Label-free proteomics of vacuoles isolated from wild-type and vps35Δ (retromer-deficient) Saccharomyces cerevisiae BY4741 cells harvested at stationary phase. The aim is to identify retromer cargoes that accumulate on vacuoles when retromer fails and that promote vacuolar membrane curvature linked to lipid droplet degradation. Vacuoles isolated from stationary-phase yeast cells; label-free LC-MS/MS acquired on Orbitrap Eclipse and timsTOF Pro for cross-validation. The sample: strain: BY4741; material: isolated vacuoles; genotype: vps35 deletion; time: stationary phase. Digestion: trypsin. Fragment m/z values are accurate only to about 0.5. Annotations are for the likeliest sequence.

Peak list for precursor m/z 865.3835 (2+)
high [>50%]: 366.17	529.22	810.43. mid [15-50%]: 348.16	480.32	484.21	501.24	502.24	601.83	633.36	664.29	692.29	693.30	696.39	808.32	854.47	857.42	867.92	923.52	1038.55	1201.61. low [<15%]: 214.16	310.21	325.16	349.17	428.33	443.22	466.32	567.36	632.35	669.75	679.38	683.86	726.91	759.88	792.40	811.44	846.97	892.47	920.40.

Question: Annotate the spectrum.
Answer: 366.17 b3 | 810.43 y7 | 529.22 b4 | 923.52 y8 | 696.39 y6 | 664.29 a5 | 1038.55 y9 | 1201.61 y10 | 348.16 b3-H2O | 501.24 a4 | 692.29 b5 | 480.32 y4 | 310.21 y2 | 792.40 y7-H2O | 567.36 y5 | 920.40 b7 | 679.38 y6-NH3 | 811.44 y7 M+1

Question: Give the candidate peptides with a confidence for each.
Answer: YSDYYDLNESGLYK [secure]

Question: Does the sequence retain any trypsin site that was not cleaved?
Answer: The peptide contains none.